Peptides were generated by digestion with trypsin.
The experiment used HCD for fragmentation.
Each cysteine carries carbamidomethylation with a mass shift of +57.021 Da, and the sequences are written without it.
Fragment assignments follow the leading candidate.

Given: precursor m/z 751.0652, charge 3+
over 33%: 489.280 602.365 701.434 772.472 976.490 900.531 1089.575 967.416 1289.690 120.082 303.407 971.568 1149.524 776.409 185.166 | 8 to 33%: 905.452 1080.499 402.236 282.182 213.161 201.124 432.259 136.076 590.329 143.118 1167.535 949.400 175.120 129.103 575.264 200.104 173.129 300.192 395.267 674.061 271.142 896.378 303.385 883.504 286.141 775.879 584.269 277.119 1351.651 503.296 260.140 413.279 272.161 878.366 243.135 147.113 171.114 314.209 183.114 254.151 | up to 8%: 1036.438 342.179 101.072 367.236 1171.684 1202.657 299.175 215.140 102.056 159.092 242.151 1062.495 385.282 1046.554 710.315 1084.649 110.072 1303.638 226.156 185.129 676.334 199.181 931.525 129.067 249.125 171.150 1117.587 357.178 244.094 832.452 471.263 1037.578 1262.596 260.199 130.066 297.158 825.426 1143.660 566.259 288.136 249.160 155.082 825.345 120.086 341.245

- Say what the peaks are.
  y1 (175.120), y4 (432.259), y5 (489.280), y6 (602.365), y7 (701.434), y8 (772.472), y9 (900.531), y10 (971.568), y11 (1084.649), y12 (1171.684), b7 (710.315), b8 (825.345), b9 (896.378), b10 (967.416), b11 (1080.499), b12 (1167.535), b12++ (584.269), b14 (1351.651), b14++ (676.334), b16++ (775.879), y9-NH3 (883.504), b9-H2O (878.366), b10-H2O (949.400), b11-H2O (1062.495), b12-H2O (1149.524), b12-H2O++ (575.264), b13-H2O (1262.596), a1 (102.056), internal GA (129.067), internal AV-CO (143.118), internal AV (171.114), internal IS-CO (173.129), internal IS-H2O (183.114), internal AI (185.129), internal AQ (200.104), internal IS (201.124), internal GAD (244.094), internal AIS-H2O (254.151), internal AQA (271.142), internal AIS (272.161), internal ADV (286.141), internal QAV (299.175), internal ISL (314.209), immonium Q (101.072), immonium H (110.072)

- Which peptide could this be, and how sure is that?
  1. EGADVHTDAAISLAQAVLGGTVR (99%)
Likely also present: IVSILAEWSTLNR (2+, m/z 751.43): b2 (213.161), b3 (300.192), b4 (413.279), y4 (503.296), y5 (590.329), y6 (776.409), y7 (905.452), y8 (976.490), y9 (1089.575), y10 (1202.657), y11 (1289.690)